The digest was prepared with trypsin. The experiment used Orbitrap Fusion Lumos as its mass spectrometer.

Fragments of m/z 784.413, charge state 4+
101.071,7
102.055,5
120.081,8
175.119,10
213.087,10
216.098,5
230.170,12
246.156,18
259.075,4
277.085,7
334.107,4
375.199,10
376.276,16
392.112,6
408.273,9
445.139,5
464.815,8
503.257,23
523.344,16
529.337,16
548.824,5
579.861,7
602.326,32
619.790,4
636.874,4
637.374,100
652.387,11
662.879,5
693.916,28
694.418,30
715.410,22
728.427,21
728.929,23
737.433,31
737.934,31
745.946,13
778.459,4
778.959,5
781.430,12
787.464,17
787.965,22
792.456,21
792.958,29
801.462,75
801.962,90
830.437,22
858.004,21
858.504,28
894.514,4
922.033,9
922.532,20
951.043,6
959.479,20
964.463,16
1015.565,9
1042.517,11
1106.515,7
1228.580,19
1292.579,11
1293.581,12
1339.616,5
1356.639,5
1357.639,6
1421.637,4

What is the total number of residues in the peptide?
Residues: 22.

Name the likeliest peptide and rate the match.
[+229.1629]-K[+100.0160]K[+229.1629]LETDISQIQGEM[+15.9949]EDIVQEAR
Conf.: probable, 85%

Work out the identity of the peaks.
imm. Q (101.071) | imm. E (102.055) | y1 (175.119) | internal SQ (216.098) | whole tag (230.170) | y2 (246.156) | internal EM[+15.9949]-H2O (259.075) | internal EM[+15.9949] (277.085) | internal GEM[+15.9949] (334.107) | y3 (375.199) | internal M[+15.9949]ED (392.112) | b2^2 (408.273) | b3^2 (464.815) | y4 (503.257) | b4^2 (529.337) | b5^2 (579.861) | y5 (602.326) | b6^2 (637.374) | b7^2 (693.916) | b7^2 iso1 (694.418) | y6 (715.410) | b8-H2O^2 (728.427) | b8-H2O^2 iso1 (728.929) | b8^2 (737.433) | b8^2 iso1 (737.934) | b9-H2O^2 (792.456) | b9-H2O^2 iso1 (792.958) | b9^2 (801.462) | b9^2 iso1 (801.962) | y7 (830.437) | b10^2 (858.004) | b10^2 iso1 (858.504) | b11^2 (922.033) | y8 (959.479) | y9-CH4SO (1042.517) | y9 (1106.515) | y11-CH4SO (1228.580) | y11 (1292.579) | y11 iso1 (1293.581) | y12-CH4SO (1356.639) | y12-CH4SO iso1 (1357.639)